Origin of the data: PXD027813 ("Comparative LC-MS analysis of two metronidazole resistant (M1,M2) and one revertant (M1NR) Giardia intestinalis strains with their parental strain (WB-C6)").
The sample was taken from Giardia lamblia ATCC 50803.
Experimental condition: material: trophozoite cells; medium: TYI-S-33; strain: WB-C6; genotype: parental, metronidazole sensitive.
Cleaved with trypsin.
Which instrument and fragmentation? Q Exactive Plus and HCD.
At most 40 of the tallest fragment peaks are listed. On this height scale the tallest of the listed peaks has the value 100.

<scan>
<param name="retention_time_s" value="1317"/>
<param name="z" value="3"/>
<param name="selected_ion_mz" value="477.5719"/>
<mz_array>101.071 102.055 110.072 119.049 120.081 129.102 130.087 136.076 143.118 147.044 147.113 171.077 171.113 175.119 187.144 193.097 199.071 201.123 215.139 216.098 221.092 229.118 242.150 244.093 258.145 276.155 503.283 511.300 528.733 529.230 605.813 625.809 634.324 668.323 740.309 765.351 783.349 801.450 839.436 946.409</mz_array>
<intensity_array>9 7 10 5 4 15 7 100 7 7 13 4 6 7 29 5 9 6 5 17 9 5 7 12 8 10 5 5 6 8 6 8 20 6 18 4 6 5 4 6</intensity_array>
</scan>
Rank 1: YGASNHNALVQEK
Probability: 0.99
PTMs: none
Calculated mass: 1429.6950 Da
Precursor mass error: -0.8 ppm
Matched intensity: 59%
Bonds covered: 6 of 12
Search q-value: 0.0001
Protein match: Median body protein (GL50803_0016343, A8BER9)
Location: 164-176
Peak assignments:
mz,ion
101.07,imm Q
102.06,imm E
110.07,imm H
129.10,y1-18
130.09,y1-17
136.08,imm Y
147.11,y1
193.10,a2
216.10,internal-GAS
221.09,b2
258.15,y2-18
276.16,y2
503.28,y4
605.81,y11^2
625.81,y12-17^2
634.32,y12^2
801.45,y7